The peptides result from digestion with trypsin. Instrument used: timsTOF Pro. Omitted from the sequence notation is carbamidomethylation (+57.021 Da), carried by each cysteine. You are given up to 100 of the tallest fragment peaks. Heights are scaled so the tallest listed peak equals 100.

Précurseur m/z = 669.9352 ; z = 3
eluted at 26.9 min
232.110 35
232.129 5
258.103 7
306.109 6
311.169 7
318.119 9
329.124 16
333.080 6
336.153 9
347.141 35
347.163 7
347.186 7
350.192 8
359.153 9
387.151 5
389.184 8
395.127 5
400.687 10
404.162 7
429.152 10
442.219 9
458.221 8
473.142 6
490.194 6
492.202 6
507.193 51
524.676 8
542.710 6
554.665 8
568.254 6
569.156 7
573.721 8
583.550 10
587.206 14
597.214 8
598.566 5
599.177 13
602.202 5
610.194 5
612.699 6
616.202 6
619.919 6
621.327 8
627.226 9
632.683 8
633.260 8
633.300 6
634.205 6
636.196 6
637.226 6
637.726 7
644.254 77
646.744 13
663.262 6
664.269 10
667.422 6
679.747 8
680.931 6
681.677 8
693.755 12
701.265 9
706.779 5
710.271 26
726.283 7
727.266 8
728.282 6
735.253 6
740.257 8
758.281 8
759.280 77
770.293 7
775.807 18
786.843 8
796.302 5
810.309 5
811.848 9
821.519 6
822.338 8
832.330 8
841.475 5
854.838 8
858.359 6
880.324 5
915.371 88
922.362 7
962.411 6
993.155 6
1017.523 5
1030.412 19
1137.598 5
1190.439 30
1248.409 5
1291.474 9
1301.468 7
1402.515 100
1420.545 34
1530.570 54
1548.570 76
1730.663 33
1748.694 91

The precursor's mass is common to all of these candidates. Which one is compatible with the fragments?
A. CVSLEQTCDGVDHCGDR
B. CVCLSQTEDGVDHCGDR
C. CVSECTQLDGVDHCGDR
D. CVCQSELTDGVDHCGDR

Option: A; peptide: CVSLEQTCDGVDHCGDR. Matched b and y ions by option: 13 for A, 8 for B, 9 for C and 8 for D.

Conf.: 99%
Ion assignments: a2 = 232.110; b3-H2O = 329.124; b3 = 347.141; y3 = 347.163; int EQT = 359.153; int DGVD = 387.151; b4-H2O = 442.219; int SLEQ = 458.221; y4 = 507.193; y10-NH3^2 = 587.206; y5-NH3 = 627.226; y11-H2O^2 = 637.226; y11-NH3^2 = 637.726; y5 = 644.254; p-NH3^3 = 664.269; y12-H2O^2 = 701.265; y12^2 = 710.271; y6 = 759.280; y14-H2O^2 = 822.338; y7 = 858.359; y8 = 915.371; y9 = 1030.412; y10 = 1190.439; y11 = 1291.474; y12-NH3 = 1402.515; y13-H2O = 1530.570; y13 = 1548.570; y15-H2O = 1730.663; y15 = 1748.694